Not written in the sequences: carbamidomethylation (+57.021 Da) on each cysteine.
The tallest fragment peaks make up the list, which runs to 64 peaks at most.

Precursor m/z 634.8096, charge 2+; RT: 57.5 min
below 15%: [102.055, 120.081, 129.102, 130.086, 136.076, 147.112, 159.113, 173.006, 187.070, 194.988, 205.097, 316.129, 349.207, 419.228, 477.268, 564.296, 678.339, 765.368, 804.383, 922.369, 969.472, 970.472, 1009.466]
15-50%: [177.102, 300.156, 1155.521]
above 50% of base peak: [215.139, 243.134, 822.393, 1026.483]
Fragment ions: {"215.139": "a2", "243.134": "b2", "1026.483": "y11", "822.393": "y9", "300.156": "b3", "177.102": "internal GF-CO", "1155.521": "y12", "765.368": "y8", "120.081": "imm(F)", "564.296": "y6", "349.207": "y3", "1009.466": "y11-NH3", "129.102": "y1-H2O", "147.112": "y1", "205.097": "internal GF", "678.339": "y7", "477.268": "y5", "102.055": "imm(E)", "970.472": "y10 M+1", "969.472": "y10", "187.070": "internal EG", "804.383": "y9-H2O", "130.086": "y1-NH3"}
Best hit: IEGFGSNSGATTK
How sure: 99%
Alternatives: nothing close
Elemental formula: C53H85N15O21
Theoretical neutral mass: 1267.6044 Da
Precursor mass error: +0.2 ppm
Matched intensity: 92%
Residues whose order the peaks leave open: G9-A10

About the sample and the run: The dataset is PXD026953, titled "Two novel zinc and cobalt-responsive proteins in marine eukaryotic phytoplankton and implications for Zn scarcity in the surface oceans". Proteins were digested with trypsin. MS used: Q Exactive.